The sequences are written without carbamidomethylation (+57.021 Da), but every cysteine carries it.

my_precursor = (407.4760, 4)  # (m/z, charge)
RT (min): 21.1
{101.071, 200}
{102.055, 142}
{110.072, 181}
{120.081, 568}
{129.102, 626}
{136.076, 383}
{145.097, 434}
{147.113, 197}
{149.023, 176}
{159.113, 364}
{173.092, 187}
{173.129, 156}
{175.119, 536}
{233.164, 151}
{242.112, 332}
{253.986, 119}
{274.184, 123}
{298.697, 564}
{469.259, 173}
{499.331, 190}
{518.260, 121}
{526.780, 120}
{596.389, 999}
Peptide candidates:
* TASVSINQTEPPKVR - 90%
Modified residues: none
Chemical formula: C69H119N21O24
Mass error: +0.7 ppm
Intensity explained: 55%
Protein: Ephrin type-A receptor 2 (EPHA2, P29317)
Location: 429-443
Order taken from the database: T1-A2, S3-E10, P12-K13
Fragment ions:
101.07  Imm-Q
102.06  Imm-E
145.10  a2
173.09  b2
175.12  y1
242.11  b3-18
274.18  y2
298.70  y5(2+)
469.26  y8-17(2+)
499.33  y4
596.39  y5

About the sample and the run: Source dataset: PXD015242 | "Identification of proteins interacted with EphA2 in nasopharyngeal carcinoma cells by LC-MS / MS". The sample was taken from Homo sapiens. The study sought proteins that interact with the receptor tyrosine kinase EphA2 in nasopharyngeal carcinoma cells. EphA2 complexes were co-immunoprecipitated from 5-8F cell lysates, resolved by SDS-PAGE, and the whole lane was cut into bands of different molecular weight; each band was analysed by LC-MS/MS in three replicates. The sample: strain: 5-8F nasopharyngeal carcinoma cell line; material: cell lysate; health: nasopharyngeal carcinoma; extract: anti-EphA2 co-immunoprecipitate, SDS-PAGE in-gel tryptic digest. Enzymatic digestion was performed using trypsin. The instrument in this experiment was Q Exactive; ions were fragmented by HCD.